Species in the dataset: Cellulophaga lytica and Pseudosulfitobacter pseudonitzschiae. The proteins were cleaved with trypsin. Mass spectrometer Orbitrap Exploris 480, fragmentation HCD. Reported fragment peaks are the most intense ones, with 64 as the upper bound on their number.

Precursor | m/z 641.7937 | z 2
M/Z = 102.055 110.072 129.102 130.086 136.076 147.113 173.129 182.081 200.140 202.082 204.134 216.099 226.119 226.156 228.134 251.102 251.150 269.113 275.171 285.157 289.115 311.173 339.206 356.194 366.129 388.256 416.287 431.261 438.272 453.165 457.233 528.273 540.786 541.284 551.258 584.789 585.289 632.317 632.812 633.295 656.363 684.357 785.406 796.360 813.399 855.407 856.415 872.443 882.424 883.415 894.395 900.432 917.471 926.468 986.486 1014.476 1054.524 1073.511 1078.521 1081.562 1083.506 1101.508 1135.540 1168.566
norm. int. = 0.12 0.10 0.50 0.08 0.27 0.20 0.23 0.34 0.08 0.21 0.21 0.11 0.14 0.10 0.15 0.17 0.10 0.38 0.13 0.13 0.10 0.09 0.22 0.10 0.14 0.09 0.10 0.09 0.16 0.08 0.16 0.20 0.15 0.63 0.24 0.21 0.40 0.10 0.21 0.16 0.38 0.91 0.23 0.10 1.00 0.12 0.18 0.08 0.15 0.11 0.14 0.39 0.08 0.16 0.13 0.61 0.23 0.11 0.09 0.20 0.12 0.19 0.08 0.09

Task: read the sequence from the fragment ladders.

Precursor (2+) at m/z 641.7937: neutral mass 1281.573 Da.

b-ion series, N-terminus onward, starting at 1.007 (a proton):
b(n) 457.233: +456.226 = an unassigned stretch
b(n) 528.273: +71.040 = A
b(n) 585.289: +57.016 = G
b(n) 684.357: +99.068 = V
b(n) 813.399: +129.042 = E
b(n) 900.432: +87.033 = S
b(n) 1014.476: +114.044 = N
b(n) 1101.508: +87.032 = S
Subtract the last b ion from the whole peptide (MH+, less water): 163.06 = Y

From these steps alone: [456.226]AGVESNSY.

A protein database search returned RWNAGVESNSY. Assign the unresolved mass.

The gap of 456.226 is RWN, calculated 456.223.
Calculated mass 1281.574 Da; observed 1281.573 Da.

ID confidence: high
Peak assignments: 102.055 (immonium E), 136.076 (immonium Y), 182.081 (y1), 202.082 (internal SN), 228.134 (internal AGV), 251.102 (y2-18), 269.113 (y2), 289.115 (internal SNS), 366.129 (y3-17), 453.165 (y4-17), 457.233 (b3), 528.273 (b4), 551.258 (b10^2+), 585.289 (b5), 656.363 (a6), 684.357 (b6), 785.406 (a7), 813.399 (b7), 872.443 (a8), 882.424 (b8-18), 883.415 (b8-17), 900.432 (b8), 986.486 (a9), 1014.476 (b9), 1073.511 (a10), 1083.506 (b10-18), 1101.508 (b10)